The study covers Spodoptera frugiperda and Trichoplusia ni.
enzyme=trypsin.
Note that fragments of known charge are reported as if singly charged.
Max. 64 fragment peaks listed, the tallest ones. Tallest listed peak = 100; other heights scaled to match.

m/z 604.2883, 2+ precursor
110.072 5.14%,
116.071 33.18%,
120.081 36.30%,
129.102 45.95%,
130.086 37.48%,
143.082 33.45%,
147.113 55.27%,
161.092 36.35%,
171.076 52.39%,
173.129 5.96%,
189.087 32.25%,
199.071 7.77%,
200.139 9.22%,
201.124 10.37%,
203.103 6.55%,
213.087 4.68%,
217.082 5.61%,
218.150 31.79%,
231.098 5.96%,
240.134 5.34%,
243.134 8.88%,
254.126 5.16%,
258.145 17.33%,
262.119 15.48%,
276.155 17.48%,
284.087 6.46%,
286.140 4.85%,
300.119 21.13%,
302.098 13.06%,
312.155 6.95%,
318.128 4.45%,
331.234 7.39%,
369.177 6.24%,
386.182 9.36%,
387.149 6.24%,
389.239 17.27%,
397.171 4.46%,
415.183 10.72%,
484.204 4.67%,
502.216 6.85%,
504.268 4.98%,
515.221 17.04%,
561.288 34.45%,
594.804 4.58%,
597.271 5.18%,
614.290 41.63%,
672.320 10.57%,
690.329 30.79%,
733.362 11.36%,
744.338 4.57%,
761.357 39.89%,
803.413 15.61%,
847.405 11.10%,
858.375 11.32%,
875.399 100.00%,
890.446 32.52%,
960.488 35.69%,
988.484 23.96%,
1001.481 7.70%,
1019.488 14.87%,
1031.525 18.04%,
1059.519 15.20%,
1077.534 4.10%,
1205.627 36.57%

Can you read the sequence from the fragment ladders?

Precursor record: m/z 604.2883 | charge 2+ | neutral mass 1206.562 Da.

Start at 19.018 (water plus a proton) and follow the y series from the C-terminus:
y1 147.113: +128.095 = K
y2 276.155: +129.042 = E
y3 389.239: +113.084 = L/I
y4 504.268: +115.029 = D
y5 561.288: +57.020 = G
y6 690.329: +129.041 = E
y7 803.413: +113.084 = L/I
y8 890.446: +87.033 = S
y9 1019.488: +129.042 = E
Delta mass, final y ion to intact peptide (MH+): 188.08 = maybe G + M, or S + T; order not shown

Reading the b ions from the N-terminus, with a proton (1.007) as the start:
b2 189.087: +188.080 = maybe G + M, or S + T; order not shown
b3 318.128: +129.041 = E

Putting the steps together: (188.080 Da)ESLEGDLEK. This is not a full sequence. L stands for leucine or isoleucine, which have the same mass.

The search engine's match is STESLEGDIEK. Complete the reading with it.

- ST: calculated 188.080, observed 188.080
Total: 1206.562 Da calculated, 1206.562 Da from the precursor.

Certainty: 0.99
Peak annotations: 129.102 = y1-18 | 130.086 = y1-17 | 147.113 = y1 | 161.092 = a2 | 171.076 = b2-18 | 189.087 = b2 | 258.145 = y2-18 | 276.155 = y2 | 284.087 = int EGD-18 | 286.140 = int GDI | 300.119 = b3-18 | 302.098 = int EGD | 318.128 = b3 | 387.149 = b4-18 | 389.239 = y3 | 415.183 = int LEGD | 504.268 = y4 | 561.288 = y5 | 672.320 = y6-18 | 690.329 = y6 | 803.413 = y7 | 890.446 = y8 | 1001.481 = y9-18 | 1019.488 = y9